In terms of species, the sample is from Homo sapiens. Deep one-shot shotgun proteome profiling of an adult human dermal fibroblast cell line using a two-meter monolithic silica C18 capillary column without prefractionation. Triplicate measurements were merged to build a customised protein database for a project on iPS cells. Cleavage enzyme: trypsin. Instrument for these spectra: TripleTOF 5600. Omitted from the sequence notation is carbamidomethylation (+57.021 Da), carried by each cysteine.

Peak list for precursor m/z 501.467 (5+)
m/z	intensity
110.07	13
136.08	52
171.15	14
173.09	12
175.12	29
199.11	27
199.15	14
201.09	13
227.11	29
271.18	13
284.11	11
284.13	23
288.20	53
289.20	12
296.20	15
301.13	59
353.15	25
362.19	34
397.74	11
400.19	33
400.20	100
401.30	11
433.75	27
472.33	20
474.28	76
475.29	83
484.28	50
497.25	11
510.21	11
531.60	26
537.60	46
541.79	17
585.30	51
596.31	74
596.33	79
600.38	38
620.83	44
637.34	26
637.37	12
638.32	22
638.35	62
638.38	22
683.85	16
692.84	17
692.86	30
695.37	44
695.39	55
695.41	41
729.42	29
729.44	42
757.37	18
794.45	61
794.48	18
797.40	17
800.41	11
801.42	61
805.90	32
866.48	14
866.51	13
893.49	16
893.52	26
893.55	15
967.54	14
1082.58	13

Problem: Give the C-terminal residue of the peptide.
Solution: Residue: arginine (R).

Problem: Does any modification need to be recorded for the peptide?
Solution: No, nothing to report.

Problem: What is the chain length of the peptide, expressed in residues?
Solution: It has 23 residues.

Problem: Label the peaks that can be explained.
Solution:
y1	175.12
y2	288.20
y4	472.33
y5	600.38
y6	729.42
y7	866.48
y7^2+	433.75
y8	967.54
y8^2+	484.28
y9	1082.58
y9^2+	541.79
y10^2+	585.30
y11^2+	620.83
y13^2+	692.84
y14^2+	757.37
y15^2+	805.90
y15^3+	537.60
b2	301.13
b3	400.20
b4	497.25
b5	596.31
b6	695.39
b7	794.45
b7^2+	397.74
b8	893.52
y2-NH3	271.18
y13-H2O^2+	683.85
y15-NH3^2+	797.40
int. PE-CO	199.11
int. PE	227.11
int. PEG	284.13
int. VPV	296.20
imm(H)	110.07
imm(Y)	136.08

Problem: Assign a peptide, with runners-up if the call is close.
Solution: YHVPVVVVPEGSASDTHEQAILR
Conf.: firm
Other candidates: none

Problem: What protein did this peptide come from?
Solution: Dolichyl-diphosphooligosaccharide--protein glycosyltransferase subunit 2 (RPN2, P04844), residues 267 to 289.